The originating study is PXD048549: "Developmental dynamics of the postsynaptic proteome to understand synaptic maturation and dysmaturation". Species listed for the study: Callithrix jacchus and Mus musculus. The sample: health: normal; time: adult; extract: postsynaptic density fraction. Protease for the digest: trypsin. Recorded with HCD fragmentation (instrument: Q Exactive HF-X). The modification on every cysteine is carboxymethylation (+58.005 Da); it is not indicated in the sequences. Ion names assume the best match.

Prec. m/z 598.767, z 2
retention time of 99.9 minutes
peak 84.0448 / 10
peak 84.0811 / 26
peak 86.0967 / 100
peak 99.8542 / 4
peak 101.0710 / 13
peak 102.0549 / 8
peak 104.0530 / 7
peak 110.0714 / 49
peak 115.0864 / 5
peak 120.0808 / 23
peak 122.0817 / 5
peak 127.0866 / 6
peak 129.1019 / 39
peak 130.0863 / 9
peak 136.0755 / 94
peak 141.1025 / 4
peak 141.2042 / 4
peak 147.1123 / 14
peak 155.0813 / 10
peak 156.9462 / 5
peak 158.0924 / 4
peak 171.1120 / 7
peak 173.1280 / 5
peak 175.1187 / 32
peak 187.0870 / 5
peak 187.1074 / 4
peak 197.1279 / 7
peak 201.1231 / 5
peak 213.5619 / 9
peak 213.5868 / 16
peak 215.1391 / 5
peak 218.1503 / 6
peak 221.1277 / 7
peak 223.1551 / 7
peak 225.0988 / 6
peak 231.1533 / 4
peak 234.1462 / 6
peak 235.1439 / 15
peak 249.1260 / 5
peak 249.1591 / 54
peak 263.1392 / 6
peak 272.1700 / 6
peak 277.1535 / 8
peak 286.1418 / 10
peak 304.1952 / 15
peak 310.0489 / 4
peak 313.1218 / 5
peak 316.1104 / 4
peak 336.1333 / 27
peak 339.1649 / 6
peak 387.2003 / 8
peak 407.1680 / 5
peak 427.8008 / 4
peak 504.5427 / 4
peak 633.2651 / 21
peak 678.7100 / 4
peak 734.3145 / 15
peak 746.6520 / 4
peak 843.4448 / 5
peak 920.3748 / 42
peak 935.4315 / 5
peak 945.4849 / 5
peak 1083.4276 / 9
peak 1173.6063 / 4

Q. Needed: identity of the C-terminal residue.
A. R, arginine.

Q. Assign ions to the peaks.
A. y1 (175.1187); y2 (336.1333); y3 (407.1680); y5 (633.2651); y6 (734.3145); y8 (920.3748); y9 (1083.4276); b2 (277.1535); y1-17 (158.0924); a2 (249.1591); imm. E-18 (84.0448); imm. L/I (86.0967); imm. E (102.0549); imm. Y (136.0755)

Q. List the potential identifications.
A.
1. IYGETPEACR 0.99

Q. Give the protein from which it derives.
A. RNA-binding protein FXR2 (Fxr2, Q9WVR4, Mus musculus), residues 274 to 283; the same sequence is also encoded elsewhere (other genes: 1).